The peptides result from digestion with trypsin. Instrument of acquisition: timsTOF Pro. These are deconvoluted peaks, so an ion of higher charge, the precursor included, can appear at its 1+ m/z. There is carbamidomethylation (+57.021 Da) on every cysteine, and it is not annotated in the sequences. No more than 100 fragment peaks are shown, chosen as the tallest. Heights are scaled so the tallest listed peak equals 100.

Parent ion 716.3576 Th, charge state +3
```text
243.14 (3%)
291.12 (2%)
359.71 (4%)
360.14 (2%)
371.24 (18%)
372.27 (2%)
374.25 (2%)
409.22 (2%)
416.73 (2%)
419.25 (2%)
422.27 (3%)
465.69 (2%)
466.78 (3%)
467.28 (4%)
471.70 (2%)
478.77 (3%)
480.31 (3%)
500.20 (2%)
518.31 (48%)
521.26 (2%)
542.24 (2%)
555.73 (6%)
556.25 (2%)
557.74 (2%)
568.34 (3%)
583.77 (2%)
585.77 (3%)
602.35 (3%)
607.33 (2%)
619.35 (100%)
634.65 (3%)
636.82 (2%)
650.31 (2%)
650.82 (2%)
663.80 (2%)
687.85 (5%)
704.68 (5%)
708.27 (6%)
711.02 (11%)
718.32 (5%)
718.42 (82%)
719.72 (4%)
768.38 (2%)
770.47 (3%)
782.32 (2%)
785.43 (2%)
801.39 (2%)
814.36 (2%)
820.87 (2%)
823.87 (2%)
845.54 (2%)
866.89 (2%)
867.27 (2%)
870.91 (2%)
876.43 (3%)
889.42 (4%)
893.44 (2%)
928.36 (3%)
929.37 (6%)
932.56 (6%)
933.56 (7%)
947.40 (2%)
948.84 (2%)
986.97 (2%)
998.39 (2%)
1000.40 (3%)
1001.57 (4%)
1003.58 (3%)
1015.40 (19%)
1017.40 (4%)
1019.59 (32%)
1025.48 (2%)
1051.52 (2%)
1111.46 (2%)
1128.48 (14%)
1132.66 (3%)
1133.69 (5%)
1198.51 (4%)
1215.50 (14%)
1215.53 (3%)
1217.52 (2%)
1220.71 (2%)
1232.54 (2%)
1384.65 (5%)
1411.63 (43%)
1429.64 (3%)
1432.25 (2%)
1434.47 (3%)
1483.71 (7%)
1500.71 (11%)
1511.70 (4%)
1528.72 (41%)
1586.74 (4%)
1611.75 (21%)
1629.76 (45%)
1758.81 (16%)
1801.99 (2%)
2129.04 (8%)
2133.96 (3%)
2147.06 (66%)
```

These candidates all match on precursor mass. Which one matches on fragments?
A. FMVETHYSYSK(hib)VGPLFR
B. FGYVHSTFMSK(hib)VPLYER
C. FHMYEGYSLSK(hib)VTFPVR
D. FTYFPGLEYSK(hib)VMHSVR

C; FHMYEGYSLSK(hib)VTFPVR.

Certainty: 90%
Identified fragments: y3 371.24 | y4 518.31 | y5 619.35 | y6 718.42 | y6^2+ 359.71 | y7 932.56 | y7^2+ 466.78 | y8 1019.59 | y9 1132.66 | b5 708.27 | b7 928.36 | b8 1015.40 | b9 1128.48 | b10 1215.50 | b11 1429.64 | b12 1528.72 | b13 1629.76 | b16^2+ 986.97 | y8-H2O 1001.57 | b9-H2O^2+ 555.73 | b11-H2O 1411.63 | b12-NH3 1511.70 | b13-H2O 1611.75 | b14-H2O 1758.81 | a12 1500.71 | precursor 2147.06